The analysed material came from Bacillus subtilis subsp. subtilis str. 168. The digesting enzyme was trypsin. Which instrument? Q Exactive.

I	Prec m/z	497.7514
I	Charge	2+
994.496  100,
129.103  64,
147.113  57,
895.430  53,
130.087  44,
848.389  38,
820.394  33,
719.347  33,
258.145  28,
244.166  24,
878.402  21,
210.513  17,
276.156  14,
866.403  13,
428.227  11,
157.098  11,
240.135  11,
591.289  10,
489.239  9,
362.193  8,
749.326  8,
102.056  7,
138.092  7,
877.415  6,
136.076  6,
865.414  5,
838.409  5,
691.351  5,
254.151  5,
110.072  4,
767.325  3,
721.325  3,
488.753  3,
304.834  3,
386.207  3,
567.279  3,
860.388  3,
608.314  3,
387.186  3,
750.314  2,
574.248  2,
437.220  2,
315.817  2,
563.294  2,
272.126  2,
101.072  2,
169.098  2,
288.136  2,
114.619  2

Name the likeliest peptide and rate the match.
VGDRYQEK [confident]

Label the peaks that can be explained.
994.496 (precursor); 129.103 (a2); 147.113 (y1); 895.430 (y7); 130.087 (y1-NH3); 848.389 (b7); 820.394 (y6-H2O); 719.347 (b6); 258.145 (y2-H2O); 878.402 (y7-NH3); 276.156 (y2); 428.227 (b4); 157.098 (b2); 591.289 (b5); 489.239 (precursor-NH3^2); 362.193 (y5^2); 102.056 (immonium E); 877.415 (y7-H2O); 136.076 (immonium Y); 838.409 (y6); 691.351 (a6); 386.207 (y3-H2O); 567.279 (y4); 387.186 (y3-NH3); 563.294 (a5); 272.126 (b3); 101.072 (immonium Q)

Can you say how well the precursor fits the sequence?
The calculated m/z comes out at 497.7513, for an error of +0.3 ppm.